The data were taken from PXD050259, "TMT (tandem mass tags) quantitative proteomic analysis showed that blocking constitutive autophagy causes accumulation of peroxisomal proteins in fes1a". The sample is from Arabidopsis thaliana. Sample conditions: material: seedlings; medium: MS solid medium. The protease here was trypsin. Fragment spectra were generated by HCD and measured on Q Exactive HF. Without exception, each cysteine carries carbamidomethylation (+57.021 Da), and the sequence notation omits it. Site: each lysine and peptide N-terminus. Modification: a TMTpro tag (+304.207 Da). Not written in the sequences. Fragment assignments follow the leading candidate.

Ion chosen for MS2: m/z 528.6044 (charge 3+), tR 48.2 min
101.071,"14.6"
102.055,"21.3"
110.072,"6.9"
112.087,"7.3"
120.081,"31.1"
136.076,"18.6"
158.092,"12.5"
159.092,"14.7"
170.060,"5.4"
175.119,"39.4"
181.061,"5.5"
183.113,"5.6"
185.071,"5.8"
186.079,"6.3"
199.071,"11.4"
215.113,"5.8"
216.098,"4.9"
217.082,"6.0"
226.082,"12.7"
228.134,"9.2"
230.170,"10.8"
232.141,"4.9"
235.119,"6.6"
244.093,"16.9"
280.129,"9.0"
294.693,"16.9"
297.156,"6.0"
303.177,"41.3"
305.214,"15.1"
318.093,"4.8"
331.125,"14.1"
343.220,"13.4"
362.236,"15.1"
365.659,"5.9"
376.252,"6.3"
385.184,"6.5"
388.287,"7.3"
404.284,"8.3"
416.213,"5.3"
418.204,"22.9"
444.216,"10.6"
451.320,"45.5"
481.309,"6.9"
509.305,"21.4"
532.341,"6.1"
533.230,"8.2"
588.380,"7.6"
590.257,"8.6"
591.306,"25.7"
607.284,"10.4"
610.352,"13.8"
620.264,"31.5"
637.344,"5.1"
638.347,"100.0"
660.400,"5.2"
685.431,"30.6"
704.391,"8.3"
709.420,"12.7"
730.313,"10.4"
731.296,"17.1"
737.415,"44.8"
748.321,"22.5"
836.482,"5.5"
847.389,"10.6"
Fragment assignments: y1 +R (175.119), y2 +G (232.141), y3 +A (303.177), y4 +D (418.204), y5 +D (533.230), y6 +S (620.264), y7 +Q (748.321), y8 +V (847.389), b1 +G (362.236), b2 +F (509.305), b3 +E (638.347), b4 +V (737.415), b5 +V (836.482), y1-17 (158.092), y2-17 (215.113), y7-18 (730.313), y7-17 (731.296), y7-18^2 (365.659), a2 (481.309), a3 (610.352), a4 (709.420), int. QS (216.098), int. VQ (228.134), int. DAG (244.093), int. SDD (318.093), int. QSD (331.125), imm(Q) (101.071), imm(E) (102.055), imm(R-17) (112.087), imm(F) (120.081), cleaved tag (305.214)
Best match: GFEVVQSDDAGR [0.99]
Modified residues: only the fixed ones; Calculated mass: 1582.7912 Da; Backbone bonds with an ion: 11 of 11; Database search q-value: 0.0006; Precursor neutral mass: 1582.791 Da; Order taken from the database: none